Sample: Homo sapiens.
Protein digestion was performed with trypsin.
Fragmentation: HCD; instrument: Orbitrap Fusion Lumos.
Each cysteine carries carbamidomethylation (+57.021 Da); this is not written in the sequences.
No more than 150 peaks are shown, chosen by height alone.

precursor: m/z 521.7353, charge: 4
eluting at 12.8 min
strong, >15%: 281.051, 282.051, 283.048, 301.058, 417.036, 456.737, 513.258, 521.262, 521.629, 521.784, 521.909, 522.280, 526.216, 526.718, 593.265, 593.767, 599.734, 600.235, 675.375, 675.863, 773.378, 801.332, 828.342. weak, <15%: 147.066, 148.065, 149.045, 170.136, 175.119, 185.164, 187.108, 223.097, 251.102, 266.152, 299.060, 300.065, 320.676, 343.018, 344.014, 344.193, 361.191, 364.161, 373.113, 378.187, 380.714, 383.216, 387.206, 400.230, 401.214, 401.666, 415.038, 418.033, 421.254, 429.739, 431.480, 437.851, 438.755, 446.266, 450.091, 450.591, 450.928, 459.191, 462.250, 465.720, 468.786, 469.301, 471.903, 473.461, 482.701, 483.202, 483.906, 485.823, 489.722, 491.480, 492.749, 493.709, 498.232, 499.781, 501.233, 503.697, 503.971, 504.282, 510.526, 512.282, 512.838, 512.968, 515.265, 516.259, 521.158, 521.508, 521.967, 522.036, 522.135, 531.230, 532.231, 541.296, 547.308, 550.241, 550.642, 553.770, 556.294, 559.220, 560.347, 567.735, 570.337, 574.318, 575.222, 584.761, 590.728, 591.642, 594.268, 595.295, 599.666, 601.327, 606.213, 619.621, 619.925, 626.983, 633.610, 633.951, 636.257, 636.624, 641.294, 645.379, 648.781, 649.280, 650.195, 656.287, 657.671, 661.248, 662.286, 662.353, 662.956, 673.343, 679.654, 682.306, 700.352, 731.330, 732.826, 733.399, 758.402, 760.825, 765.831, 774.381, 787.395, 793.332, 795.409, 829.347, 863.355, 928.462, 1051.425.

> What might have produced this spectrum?
VSK[GG]ASADLM[Oxidation]SYCEEHAR (99%)

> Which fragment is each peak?
y9++ = 599.734; y8++ = 526.216; y9++ 13C = 600.235; y14++ = 828.342; y8++ 13C = 526.718; b7 = 773.378; y6 = 801.332; y7++ = 482.701; y1 = 175.119; y9-H2O++ = 590.728; y16+++ = 662.286; b7 13C = 774.381; b2 = 187.108; y5 = 641.294; y9-CH4SO++ = 567.735; y7++ 13C = 483.202; y8 = 1051.425; y10+++ = 437.851; b7-H2O++ = 378.187; b6-H2O++ = 320.676; y3 = 383.216; int(SK[GG]A) = 401.214

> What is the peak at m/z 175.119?
Ion y1 is the peak at m/z 175.119: the last residue (R), charge 1+.